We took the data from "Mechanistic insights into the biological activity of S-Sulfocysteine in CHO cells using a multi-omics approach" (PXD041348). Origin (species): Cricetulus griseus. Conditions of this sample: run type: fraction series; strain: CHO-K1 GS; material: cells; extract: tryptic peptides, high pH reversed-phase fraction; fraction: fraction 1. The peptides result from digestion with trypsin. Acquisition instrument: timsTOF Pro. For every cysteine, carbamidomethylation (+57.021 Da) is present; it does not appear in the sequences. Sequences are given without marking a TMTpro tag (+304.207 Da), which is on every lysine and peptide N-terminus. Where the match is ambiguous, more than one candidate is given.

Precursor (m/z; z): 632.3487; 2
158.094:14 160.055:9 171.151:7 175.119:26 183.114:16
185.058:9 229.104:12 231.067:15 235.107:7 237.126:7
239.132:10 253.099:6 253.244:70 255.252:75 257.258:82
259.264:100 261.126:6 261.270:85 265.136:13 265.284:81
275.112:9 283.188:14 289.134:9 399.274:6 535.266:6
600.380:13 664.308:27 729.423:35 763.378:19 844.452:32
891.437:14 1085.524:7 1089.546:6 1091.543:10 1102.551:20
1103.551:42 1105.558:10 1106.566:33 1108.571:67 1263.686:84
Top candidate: DDEVQVVR (almost certain)
PTMs: only the fixed ones
Precursor mass error: +2.9 ppm
Matched intensity: 24%
Cleavages seen: 6 of 7
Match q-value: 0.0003
Order not shown by the fragments: none
Identified fragments:
- 175.119: y(1)
- 600.380: y(5)
- 729.423: y(6)
- 844.452: y(7)
- 535.266: b(2)
- 664.308: b(3)
- 763.378: b(4)
- 891.437: b(5)
- 158.094: y(1)-17
- 1263.686: prec